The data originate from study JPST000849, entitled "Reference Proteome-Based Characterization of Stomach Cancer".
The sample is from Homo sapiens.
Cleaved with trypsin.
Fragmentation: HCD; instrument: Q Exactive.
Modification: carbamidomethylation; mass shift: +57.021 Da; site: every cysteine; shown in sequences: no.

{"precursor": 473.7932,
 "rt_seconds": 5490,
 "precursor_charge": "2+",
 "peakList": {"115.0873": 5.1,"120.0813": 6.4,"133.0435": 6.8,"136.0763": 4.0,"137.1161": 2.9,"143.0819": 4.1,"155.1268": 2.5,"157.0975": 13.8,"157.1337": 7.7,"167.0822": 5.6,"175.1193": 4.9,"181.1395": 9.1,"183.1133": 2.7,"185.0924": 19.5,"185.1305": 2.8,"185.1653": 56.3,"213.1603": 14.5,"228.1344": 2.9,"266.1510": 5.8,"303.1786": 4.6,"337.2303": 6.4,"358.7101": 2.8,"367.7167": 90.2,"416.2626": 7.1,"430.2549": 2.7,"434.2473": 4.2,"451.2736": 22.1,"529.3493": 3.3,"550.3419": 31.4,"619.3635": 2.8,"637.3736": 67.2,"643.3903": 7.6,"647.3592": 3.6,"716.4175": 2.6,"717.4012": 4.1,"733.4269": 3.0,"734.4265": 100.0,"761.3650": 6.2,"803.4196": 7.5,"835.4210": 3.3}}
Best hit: LVPSVNGVR(+6)
Certainty: secure
Runners-up: none found
Modified residues: a heavy SILAC label on R9
Molecular formula: C35[13C]6H73N13O12
Calculated monoisotopic mass: 945.5703 Da
Precursor error: +1.6 ppm
Share of listed intensity explained: 81%
Bonds covered: 6 of 8
Organism: Homo sapiens
Observed mass: 945.572 Da
Order taken from the database: L1-V2, G7-V8
Fragment ions: internal GV at 157.10, internal PS-H2O at 167.08, y1+ at 181.14, internal PS at 185.09, a2+ at 185.17, b2+ at 213.16, y3+ at 337.23, y7-H2O++ at 358.71, y7++ at 367.72, y4-NH3+ at 434.25, y4+ at 451.27, y5+ at 550.34, y6-H2O+ at 619.36, y6+ at 637.37, y7-H2O+ at 716.42, y7-NH3+ at 717.40, y7+ at 734.43